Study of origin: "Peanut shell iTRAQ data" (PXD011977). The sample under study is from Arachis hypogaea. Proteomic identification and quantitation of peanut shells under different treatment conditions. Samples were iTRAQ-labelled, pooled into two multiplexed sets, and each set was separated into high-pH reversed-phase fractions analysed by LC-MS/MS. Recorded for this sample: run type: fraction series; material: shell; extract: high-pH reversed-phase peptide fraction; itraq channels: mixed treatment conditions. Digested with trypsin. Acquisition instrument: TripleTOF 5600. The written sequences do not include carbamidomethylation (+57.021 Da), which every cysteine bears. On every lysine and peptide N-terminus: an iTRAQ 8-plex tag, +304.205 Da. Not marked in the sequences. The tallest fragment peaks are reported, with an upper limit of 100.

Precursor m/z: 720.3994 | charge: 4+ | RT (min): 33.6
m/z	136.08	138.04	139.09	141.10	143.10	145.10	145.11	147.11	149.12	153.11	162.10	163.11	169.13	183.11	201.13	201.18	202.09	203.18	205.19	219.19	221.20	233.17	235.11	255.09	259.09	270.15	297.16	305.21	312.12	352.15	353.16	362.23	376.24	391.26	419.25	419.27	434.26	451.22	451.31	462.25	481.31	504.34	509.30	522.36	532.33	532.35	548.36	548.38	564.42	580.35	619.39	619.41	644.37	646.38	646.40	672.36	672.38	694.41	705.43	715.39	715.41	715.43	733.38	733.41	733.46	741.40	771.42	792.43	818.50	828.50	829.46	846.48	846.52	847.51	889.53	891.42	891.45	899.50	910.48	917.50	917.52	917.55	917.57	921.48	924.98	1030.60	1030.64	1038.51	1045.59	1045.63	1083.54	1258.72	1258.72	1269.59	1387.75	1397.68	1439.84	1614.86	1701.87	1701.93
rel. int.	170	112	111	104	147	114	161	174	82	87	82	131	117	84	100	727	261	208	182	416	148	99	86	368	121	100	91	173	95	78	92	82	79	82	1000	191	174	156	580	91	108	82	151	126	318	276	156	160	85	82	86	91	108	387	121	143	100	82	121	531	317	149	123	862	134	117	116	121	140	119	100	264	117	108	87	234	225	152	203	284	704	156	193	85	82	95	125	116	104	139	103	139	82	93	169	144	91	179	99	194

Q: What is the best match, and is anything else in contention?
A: NINSLALFSNIEVNPRPDEK
Probability correct: 0.99
Close rivals: -

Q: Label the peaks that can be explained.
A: 451.31 -> y1 +K | 580.35 -> y2 +E | 792.43 -> y4 +PD | 1045.59 -> y6 +PR | 1258.72 -> y8 +VN | 1387.75 -> y9 +E | 1614.86 -> y11 +NI | 1701.93 -> y12 +S | 924.98 -> y13^2 +F | 419.25 -> b1 +N | 532.35 -> b2 +I | 646.38 -> b3 +N | 733.41 -> b4 +S | 846.48 -> b5 +L | 917.52 -> b6 +A | 1030.64 -> b7 +L | 715.41 -> b4-H2O | 828.50 -> b5-H2O | 829.46 -> b5-NH3 | 391.26 -> a1 | 504.34 -> a2 | 818.50 -> a5 | 889.53 -> a6 | 305.21 -> intact tag

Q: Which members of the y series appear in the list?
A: y1, y2, y4, y6, y8, y9, y11, y12 and y13.

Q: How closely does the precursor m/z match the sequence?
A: Calculation gives m/z 720.4025, hence an error of -4.3 ppm.